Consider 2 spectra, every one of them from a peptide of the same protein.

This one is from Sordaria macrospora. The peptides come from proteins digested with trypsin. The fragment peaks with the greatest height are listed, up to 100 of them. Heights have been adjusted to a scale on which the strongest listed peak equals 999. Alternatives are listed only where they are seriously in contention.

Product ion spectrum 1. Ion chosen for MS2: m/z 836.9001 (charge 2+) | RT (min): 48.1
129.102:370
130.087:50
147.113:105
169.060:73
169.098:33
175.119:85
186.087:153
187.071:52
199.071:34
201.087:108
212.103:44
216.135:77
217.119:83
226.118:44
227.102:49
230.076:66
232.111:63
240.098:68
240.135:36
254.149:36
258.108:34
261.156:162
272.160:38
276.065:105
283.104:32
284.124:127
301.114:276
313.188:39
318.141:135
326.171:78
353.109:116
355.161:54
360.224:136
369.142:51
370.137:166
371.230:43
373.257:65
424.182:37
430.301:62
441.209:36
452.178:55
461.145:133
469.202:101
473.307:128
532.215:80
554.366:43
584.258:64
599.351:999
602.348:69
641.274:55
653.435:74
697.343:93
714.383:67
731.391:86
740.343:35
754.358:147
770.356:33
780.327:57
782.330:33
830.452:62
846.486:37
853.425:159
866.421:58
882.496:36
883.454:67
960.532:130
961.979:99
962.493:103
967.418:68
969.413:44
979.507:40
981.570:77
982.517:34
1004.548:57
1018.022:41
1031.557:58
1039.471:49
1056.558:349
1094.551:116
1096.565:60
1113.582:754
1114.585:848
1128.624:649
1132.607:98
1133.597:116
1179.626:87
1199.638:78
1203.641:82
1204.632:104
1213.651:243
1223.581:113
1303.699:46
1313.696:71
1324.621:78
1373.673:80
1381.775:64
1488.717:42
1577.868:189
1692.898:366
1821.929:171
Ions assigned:
  147.11 y1 +K
  261.16 y2 +N
  360.22 y3 +V
  473.31 y4 +I
  602.35 y5 +E
  731.39 y6 +E
  830.45 y7 +V
  1056.56 y9 +PE
  1113.58 y10 +G
  186.09 b2 +AN
  301.11 b3 +D
  461.15 b4 +C[Carbamidomethyl]
  129.10 y1-H2O
  130.09 y1-NH3
  1096.57 y10-NH3
  169.06 b2-NH3
  283.10 b3-H2O
  254.15 internal VGP
  284.12 internal GPE
  326.17 internal PEV
  584.26 internal PEVEE
  697.34 internal PEVEEI
  1114.59 y10 isotope
Match: ANDC[Carbamidomethyl]VGPEVEEIVNK
Chance of being right: 0.99

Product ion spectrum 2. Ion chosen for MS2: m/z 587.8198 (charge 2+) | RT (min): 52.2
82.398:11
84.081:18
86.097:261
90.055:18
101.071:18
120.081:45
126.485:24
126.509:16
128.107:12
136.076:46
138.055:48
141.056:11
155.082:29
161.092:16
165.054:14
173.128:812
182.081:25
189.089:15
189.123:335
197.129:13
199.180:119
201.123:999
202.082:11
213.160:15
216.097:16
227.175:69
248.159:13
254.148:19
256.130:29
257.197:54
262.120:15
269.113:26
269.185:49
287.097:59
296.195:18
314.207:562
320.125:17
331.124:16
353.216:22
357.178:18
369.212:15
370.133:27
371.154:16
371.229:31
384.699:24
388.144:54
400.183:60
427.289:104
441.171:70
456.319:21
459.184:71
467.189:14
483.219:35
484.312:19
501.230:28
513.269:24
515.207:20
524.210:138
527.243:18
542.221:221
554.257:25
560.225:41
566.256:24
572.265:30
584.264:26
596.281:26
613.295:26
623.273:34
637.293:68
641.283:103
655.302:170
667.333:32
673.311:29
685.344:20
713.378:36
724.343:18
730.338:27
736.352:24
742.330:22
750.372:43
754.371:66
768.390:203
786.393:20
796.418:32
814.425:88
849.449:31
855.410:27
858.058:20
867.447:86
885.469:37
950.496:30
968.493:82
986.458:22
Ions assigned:
  90.06 y1 +A
  189.12 y2 +V
  201.12 b2 +TV
  314.21 b3 +I
  427.29 b4 +I
  484.31 b5 +G
  713.38 b8 +GGD
  814.43 b9 +T
  885.47 b10 +A
  673.31 y8-H2O
  730.34 y9-H2O
  296.20 b3-H2O
  796.42 b9-H2O
  867.45 b10-H2O
  968.49 b11-H2O
  173.13 a2
  456.32 a5
  199.18 internal II-CO
  213.16 internal VI
  227.18 internal II
  287.10 internal GGGD
  331.12 internal GGDT
  86.10 Imm-L/I
Match: TVIIGGGDTATVA
Chance of being right: 0.99

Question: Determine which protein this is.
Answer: Phosphoglycerate kinase (SMACR_03048, A0A8S8ZW14).

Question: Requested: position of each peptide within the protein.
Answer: ANDCVGPEVEEIVNK (96-110), TVIIGGGDTATVA (368-380).

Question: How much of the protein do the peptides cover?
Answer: The peptides cover 28 of the 418 residues, i.e. 7%.